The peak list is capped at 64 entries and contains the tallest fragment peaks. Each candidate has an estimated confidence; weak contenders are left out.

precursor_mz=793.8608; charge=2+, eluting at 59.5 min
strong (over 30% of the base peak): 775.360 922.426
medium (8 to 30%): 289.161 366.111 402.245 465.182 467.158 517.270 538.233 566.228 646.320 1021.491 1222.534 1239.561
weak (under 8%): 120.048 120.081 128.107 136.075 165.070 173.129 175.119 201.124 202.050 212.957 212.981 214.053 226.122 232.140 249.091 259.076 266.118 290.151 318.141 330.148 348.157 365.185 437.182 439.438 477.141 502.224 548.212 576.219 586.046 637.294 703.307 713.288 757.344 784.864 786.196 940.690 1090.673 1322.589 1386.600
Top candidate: VTM[+15.9949]W[+31.9898]VFEEDIGGR
ID confidence: fairly high
Chemical formula: C69H103N17O24S; Precursor error: -0.8 ppm; Explained intensity: 79%; Bond coverage: 11 of 12; Precursor neutral mass: 1585.707 Da
Peak assignments: {"immonium F": 120.081, "a2": 173.129, "y1": 175.119, "b2": 201.124, "y2": 232.140, "int TM[+15.9949]": 249.091, "y3": 289.161, "b3-H2O": 330.148, "b3": 348.157, "int M[+15.9949]W[+31.9898]": 366.111, "y4": 402.245, "int M[+15.9949]W[+31.9898]V": 465.182, "int TM[+15.9949]W[+31.9898]": 467.158, "y5": 517.270, "a4": 538.233, "b4-H2O": 548.212, "b4": 566.228, "y6": 646.320, "y7-H2O": 757.344, "y7": 775.360, "precursor-H2O++": 784.864, "y8": 922.426, "y9": 1021.491, "y10-NH3": 1222.534, "y10": 1239.561, "y11": 1386.600}

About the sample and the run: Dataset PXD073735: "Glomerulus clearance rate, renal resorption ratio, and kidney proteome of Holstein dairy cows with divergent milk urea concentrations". Origin (species): Bos taurus. Sample conditions: strain: German Holstein; material: kidney cortex and medulla; medium: total mixed ration, 15% crude protein. Proteolysis: trypsin. Data acquired on Q Exactive HF.